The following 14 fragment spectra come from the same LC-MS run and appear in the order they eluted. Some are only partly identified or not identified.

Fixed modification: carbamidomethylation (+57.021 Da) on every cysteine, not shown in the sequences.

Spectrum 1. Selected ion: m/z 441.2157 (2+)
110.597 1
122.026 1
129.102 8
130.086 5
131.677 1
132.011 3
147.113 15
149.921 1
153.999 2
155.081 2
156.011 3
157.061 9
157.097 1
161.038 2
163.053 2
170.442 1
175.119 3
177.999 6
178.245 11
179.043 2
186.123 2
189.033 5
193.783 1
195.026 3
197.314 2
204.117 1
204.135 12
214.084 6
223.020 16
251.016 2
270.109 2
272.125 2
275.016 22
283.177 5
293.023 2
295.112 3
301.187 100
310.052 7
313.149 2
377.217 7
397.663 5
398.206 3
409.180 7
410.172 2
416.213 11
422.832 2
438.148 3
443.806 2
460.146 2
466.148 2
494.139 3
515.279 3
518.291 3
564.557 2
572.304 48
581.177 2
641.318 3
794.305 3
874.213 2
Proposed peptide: not identified

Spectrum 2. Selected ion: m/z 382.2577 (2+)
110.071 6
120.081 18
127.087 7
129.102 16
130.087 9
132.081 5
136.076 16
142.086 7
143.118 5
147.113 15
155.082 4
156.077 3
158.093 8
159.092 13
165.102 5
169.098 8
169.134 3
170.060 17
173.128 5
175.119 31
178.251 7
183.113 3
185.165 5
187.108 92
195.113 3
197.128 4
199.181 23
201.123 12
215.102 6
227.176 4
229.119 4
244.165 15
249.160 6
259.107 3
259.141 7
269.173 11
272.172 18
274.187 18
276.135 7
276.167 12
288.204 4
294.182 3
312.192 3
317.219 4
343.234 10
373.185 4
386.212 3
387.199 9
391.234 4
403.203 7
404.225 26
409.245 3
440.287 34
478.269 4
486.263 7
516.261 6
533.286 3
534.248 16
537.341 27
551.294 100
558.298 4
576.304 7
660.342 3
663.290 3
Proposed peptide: LLPPPVK (0.45)
Peaks accounted for:
y1 147.113
y3 343.234
y4 440.287
y5 537.341
y5^2 269.173
b2 227.176
y1-H2O 129.102
y1-NH3 130.087
a2 199.181

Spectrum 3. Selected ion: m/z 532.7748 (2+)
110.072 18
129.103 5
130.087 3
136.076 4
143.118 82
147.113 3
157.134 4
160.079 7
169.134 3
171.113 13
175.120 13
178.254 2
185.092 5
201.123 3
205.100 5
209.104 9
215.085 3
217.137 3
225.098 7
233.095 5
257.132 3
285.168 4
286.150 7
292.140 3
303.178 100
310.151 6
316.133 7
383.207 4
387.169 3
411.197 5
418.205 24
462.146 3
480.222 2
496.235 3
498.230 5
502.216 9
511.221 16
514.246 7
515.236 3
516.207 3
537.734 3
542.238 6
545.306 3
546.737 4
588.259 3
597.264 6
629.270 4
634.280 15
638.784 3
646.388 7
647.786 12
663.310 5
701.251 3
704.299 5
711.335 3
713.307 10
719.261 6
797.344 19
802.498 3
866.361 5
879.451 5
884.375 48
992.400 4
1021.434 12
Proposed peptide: no peptide assigned

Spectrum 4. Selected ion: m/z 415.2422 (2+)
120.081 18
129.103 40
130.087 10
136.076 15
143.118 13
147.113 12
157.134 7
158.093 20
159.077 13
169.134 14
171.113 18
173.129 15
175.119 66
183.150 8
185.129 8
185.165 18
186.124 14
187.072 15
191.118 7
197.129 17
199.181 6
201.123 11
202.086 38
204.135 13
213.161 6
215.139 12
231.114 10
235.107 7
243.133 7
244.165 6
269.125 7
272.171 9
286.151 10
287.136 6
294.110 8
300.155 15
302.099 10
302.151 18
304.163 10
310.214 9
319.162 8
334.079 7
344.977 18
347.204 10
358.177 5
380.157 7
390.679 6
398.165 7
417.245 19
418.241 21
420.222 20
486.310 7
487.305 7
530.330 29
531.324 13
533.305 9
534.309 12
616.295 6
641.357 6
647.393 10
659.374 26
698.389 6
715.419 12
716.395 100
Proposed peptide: IADLIER (0.90)
Molecular formula: C36H64N10O12
Error: -0.8 ppm
Protein: DUF2935 domain-containing protein (MOTE_25490, A0A1J5N2R4)
Peaks accounted for:
y1 175.119
y2 304.163
y3 417.245
y4 530.330
y6 716.395
b2 185.129
b3 300.155
y1-NH3 158.093
y2-H2O 286.151
y2-NH3 287.136
y6-H2O 698.389
a2 157.134

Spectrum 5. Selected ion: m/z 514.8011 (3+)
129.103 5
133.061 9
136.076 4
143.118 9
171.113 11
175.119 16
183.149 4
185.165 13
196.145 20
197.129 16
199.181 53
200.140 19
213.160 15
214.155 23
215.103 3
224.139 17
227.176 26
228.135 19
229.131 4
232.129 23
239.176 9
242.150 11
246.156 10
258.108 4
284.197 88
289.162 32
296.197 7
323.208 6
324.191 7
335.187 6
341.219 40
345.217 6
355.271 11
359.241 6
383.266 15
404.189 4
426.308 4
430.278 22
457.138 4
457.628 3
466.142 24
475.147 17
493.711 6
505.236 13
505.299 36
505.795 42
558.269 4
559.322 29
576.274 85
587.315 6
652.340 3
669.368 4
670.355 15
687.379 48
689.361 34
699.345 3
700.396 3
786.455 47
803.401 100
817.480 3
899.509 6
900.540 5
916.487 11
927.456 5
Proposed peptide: unassigned
Several fragments fit a peptide of similar m/z: QLVQEALAR/2 at m/z 514.30, with y1 175.119, b2 242.150, y2 246.156, b3 341.219, y3 359.241, y4 430.278, y5 559.322, y6 687.379

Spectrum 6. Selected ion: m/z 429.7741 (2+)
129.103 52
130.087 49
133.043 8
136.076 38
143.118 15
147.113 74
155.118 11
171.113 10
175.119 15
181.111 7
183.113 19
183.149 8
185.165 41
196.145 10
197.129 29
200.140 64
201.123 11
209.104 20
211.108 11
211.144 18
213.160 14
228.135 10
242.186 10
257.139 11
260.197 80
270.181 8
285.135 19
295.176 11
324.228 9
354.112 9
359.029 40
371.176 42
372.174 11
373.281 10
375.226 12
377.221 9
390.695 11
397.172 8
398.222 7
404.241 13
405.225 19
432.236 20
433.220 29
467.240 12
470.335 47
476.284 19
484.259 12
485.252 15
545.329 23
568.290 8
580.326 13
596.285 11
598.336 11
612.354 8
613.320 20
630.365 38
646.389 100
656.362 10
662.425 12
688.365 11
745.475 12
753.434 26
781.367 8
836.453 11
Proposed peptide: LVGIITSR (0.30)
Peaks accounted for:
y1 175.119
y4 476.284
y6 646.389
b2 213.160
b3 270.181
a2 185.165
a3 242.186
Probable second peptide in the scan: HFISLIK/2 at m/z 429.27, with y1 147.113, y2 260.197, b2 285.135, y3 373.281, b3 398.222, b4 485.252, b5 598.336

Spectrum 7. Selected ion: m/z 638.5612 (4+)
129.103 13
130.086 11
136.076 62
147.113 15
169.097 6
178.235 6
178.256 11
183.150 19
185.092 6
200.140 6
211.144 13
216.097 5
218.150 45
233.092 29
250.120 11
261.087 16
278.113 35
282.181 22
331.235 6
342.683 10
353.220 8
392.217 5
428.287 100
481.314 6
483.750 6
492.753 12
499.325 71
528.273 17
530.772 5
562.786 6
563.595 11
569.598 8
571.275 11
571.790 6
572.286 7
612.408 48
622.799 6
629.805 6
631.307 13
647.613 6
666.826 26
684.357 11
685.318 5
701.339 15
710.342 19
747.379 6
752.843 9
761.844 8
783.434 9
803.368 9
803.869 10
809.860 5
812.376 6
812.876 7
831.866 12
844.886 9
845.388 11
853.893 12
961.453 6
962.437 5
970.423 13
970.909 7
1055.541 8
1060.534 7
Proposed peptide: no reliable match

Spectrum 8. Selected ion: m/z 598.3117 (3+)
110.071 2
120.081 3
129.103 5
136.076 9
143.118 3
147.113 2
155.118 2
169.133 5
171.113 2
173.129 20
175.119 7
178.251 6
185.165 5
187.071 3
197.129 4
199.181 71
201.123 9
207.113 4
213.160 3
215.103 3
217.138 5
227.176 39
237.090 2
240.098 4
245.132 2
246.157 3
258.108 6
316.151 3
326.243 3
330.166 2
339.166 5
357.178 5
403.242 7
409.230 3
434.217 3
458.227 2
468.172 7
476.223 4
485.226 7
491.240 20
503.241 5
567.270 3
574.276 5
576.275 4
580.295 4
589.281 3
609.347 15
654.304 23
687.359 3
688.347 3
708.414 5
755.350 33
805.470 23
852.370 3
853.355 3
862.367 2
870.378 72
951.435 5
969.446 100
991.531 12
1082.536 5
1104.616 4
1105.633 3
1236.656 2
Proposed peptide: no peptide assigned
Several fragments fit a peptide of similar m/z: LIVDTYGGMAR/2 at m/z 598.31, with y1 175.119, b2 227.176, y2 246.157, b3 326.243, y4 434.217, y5 491.240, y6 654.304, y7 755.350, y8 870.378, y9 969.446, y10 1082.536

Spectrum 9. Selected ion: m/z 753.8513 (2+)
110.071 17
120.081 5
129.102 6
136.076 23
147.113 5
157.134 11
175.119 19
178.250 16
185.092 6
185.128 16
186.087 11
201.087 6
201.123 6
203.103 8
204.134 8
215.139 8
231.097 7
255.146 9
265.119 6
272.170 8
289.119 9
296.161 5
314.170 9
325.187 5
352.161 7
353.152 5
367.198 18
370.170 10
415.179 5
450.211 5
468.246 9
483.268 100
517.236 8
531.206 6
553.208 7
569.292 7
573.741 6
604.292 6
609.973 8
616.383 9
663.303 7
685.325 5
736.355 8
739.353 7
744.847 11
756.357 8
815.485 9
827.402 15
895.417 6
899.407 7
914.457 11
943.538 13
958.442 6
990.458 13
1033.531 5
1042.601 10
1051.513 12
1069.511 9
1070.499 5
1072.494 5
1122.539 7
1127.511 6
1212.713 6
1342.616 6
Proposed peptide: no reliable match

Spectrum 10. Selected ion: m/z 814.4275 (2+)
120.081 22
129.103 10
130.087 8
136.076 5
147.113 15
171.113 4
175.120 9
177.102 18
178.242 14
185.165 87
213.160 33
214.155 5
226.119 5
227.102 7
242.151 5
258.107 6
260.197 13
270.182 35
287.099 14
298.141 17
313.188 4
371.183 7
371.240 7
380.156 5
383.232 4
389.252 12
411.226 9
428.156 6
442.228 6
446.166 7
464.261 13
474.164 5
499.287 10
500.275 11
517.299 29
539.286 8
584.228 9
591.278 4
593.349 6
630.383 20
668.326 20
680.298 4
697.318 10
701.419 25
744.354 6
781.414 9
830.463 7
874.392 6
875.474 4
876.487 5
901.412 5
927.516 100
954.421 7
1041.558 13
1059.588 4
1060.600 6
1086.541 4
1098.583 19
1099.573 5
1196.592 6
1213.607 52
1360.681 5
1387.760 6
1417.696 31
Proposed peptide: no peptide assigned

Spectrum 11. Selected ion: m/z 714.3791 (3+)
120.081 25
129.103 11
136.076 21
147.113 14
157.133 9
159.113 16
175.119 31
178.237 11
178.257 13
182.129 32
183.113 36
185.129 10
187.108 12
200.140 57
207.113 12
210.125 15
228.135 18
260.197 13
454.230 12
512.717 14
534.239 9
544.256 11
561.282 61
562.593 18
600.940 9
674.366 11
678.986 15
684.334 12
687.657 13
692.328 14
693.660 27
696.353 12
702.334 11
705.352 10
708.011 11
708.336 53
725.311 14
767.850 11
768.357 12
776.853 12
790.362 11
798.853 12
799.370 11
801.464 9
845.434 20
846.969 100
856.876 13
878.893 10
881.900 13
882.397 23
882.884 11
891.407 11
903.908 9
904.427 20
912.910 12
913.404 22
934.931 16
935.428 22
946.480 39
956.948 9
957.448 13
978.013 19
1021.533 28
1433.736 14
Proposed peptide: VSFDPNLRPELLNEQEIK (0.70)
Peaks accounted for:
y1 147.113
y2 260.197
y14^2 846.969
y16^2 978.013
y17^2 1021.533
b2 187.108
y1-H2O 129.103
a2 159.113
immonium F 120.081

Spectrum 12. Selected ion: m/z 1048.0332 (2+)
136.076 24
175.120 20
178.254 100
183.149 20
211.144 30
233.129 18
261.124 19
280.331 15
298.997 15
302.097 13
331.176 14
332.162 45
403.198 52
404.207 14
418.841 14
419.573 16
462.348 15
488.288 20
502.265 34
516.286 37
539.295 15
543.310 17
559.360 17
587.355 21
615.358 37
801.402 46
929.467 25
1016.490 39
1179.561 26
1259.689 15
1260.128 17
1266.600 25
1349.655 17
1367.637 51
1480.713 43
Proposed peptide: LPYAAVITSYSGAGPEEIEK (0.90)
Molecular formula: C95H147N21O32
Error: -0.1 ppm
Peaks accounted for:
y7 801.402
y9 929.467
y10 1016.490
y11 1179.561
y12 1266.600
y13 1367.637
y14 1480.713
b2 211.144
b5 516.286
b6 615.358
y13-H2O 1349.655
a2 183.149
a5 488.288
a6 587.355
PY-CO internal 233.129
PY internal 261.124
PYA internal 332.162
PYAA internal 403.198
PYAAV internal 502.265
immonium Y 136.076

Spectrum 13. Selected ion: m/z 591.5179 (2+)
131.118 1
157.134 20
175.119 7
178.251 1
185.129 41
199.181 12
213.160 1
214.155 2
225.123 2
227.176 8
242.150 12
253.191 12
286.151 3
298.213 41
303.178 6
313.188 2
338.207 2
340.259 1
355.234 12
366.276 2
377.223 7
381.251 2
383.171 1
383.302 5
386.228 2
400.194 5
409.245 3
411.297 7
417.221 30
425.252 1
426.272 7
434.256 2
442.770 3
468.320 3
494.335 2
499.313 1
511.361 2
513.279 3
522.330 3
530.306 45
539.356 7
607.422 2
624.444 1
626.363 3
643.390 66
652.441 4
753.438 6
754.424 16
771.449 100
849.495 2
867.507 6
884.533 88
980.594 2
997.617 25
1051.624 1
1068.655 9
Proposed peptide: unassigned
Several fragments fit a peptide of similar m/z: LAILQLLNQR/2 at m/z 591.37, with y1 175.119, b2 185.129, b3 298.213, y2 303.178, b4 411.297, y3 417.221, y4 530.306, b5 539.356, y5 643.390, b6 652.441, y6 771.449, y7 884.533, y8 997.617, y9 1068.655

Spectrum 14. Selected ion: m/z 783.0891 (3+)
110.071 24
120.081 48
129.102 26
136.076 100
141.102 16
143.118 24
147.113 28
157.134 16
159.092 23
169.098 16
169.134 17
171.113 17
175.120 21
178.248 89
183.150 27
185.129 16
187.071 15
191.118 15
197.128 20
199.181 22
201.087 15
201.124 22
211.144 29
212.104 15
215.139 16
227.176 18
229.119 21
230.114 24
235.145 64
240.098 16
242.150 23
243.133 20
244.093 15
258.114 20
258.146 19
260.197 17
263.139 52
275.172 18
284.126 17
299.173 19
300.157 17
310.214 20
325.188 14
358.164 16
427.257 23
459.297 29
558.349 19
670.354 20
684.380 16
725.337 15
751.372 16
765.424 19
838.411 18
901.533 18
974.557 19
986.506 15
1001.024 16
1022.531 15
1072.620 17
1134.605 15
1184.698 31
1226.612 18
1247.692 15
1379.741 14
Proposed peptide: VYIIDEVHMLTQEAFNALLK (0.60)
Peaks accounted for:
y1 147.113
y2 260.197
y10 1134.605
y11 1247.692
y17^2 986.506
b2 263.139
y1-H2O 129.102
a2 235.145
NAL internal 299.173
immonium H 110.071
immonium F 120.081
immonium Y 136.076

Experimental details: The sample was sourced from Moorella thermoacetica ATCC 39073. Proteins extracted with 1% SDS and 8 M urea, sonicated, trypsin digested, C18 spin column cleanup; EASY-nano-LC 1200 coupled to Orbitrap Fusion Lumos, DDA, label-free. Digestion of the proteins employed trypsin. Note that the data were acquired on Orbitrap Fusion Lumos with HCD fragmentation.